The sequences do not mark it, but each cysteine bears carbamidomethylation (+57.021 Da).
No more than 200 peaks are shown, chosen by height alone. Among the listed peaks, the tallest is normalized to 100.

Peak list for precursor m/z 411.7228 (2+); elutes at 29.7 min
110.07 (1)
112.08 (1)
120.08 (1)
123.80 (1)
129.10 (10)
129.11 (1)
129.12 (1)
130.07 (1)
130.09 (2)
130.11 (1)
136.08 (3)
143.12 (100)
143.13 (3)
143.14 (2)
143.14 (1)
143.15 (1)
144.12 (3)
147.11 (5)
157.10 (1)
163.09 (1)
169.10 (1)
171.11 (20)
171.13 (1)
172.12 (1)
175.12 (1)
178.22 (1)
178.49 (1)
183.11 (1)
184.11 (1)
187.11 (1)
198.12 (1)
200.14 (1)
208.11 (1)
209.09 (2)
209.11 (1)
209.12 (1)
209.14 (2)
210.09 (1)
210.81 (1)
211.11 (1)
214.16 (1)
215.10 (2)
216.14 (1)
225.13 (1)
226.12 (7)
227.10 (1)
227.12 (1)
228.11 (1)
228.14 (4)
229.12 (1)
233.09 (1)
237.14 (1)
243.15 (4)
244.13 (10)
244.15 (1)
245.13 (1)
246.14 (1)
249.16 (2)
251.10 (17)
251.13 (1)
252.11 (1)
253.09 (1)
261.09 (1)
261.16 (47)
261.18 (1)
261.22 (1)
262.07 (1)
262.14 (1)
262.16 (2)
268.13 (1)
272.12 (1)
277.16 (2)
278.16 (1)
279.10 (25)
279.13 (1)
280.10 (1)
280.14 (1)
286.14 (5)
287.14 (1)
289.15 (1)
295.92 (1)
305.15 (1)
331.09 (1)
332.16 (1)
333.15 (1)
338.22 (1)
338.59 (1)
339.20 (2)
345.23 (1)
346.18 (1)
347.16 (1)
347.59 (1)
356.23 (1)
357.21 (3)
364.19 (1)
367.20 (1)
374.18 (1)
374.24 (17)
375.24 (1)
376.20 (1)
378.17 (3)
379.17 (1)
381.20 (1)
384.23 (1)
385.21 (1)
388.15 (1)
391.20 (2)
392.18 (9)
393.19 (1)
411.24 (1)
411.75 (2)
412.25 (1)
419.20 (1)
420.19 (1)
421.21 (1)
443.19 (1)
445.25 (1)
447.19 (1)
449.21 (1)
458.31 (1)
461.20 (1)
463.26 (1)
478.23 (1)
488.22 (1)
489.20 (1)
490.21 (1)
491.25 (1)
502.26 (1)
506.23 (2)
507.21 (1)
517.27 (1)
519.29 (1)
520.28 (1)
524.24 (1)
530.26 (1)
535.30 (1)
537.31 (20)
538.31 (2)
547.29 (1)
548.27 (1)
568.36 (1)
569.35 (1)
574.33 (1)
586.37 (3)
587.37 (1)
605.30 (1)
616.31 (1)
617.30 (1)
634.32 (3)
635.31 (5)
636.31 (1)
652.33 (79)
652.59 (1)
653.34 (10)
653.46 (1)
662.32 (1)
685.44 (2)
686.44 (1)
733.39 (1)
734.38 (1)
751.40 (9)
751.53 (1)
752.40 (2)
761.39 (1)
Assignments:
mz,ion
129.10,y1-H2O
130.09,y1-NH3
136.08,Imm-Y
143.12,a2
147.11,y1
171.11,b2
172.12,b2 iso1
187.11,internal VD-CO
200.14,internal IN-CO
215.10,internal VD
228.14,internal IN
243.15,y2-H2O
244.13,y2-NH3
244.15,y2-H2O iso1
245.13,y2-NH3 iso1
249.16,internal YI-CO
251.10,internal DY-CO
252.11,internal DY-CO iso1
261.16,y2
268.13,b3-H2O
277.16,internal YI
278.16,internal YI iso1
279.10,internal DY
280.10,internal DY iso1
286.14,b3
287.14,b3 iso1
356.23,y3-H2O
357.21,y3-NH3
367.20,y6-H2O(2+)
374.24,y3
375.24,y3 iso1
376.20,y6(2+)
378.17,internal VDY
379.17,internal VDY iso1
391.20,internal YIN
392.18,internal DYI
393.19,internal DYI iso1
421.21,a4
449.21,b4
491.25,internal VDYI
506.23,internal DYIN
519.29,y4-H2O
520.28,y4-NH3
537.31,y4
538.31,y4 iso1
634.32,y5-H2O
635.31,y5-NH3
636.31,y5-NH3 iso1
652.33,y5
653.34,y5 iso1
733.39,y6-H2O
734.38,y6-NH3
751.40,y6
752.40,y6 iso1
Best hit: AVDYINK [near certain]
PTMs: none
Chemical formula: C37H59N9O12
Calculated mass: 821.4283 Da
Precursor mass error: +3.3 ppm
Explained intensity: 87%
Bonds covered: 6 of 6
From protein: Alpha-2-HS-glycoprotein (AHSG, P12763)
Species: Bos taurus
Neutral mass: 821.431 Da
Peptide ends: one end was not made by the enzyme
Order not fixed by the main ion series: none

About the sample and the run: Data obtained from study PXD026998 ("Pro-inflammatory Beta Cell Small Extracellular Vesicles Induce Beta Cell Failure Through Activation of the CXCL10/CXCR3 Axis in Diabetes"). The sample comes from Mus musculus. Conditions of this sample: strain: MIN6; material: small extracellular vesicles from beta cells. Digestion of the proteins employed trypsin. Acquired on Orbitrap Fusion Lumos with HCD.